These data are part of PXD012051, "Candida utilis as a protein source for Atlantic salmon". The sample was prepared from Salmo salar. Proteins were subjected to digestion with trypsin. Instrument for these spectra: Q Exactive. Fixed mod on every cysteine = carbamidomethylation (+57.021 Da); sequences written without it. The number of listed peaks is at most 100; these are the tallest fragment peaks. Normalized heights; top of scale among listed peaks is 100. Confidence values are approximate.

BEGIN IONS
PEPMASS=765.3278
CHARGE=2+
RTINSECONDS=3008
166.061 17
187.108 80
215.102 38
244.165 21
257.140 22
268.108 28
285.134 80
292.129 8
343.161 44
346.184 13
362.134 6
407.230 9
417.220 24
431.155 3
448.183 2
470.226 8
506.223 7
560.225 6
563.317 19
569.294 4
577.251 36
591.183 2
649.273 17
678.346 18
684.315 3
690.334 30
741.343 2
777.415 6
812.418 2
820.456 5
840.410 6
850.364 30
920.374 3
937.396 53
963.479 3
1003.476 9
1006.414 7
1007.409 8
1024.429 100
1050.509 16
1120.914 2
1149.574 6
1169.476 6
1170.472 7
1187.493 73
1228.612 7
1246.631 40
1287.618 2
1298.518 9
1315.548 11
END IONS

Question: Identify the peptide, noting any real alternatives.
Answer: DVQYSSCLCANGR 99%

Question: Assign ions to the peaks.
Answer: {"187.108": "a(2)", "215.102": "b(2)", "292.129": "internal-QY", "343.161": "b(3)", "346.184": "y(3)", "417.220": "y(4)", "448.183": "internal-SSCL", "506.223": "b(4)", "560.225": "y(5)-17", "577.251": "y(5)", "649.273": "y(11)-18^2+", "690.334": "y(6)", "850.364": "y(7)", "920.374": "y(8)-17", "937.396": "y(8)", "1006.414": "y(9)-18", "1007.409": "y(9)-17", "1024.429": "y(9)", "1169.476": "y(10)-18", "1170.472": "y(10)-17", "1187.493": "y(10)", "1298.518": "b(11)", "1315.548": "y(11)"}

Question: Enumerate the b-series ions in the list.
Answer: b2, b3, b4 and b11.

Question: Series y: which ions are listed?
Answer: y3, y4, y5, y6, y7, y8, y9, y10 and y11.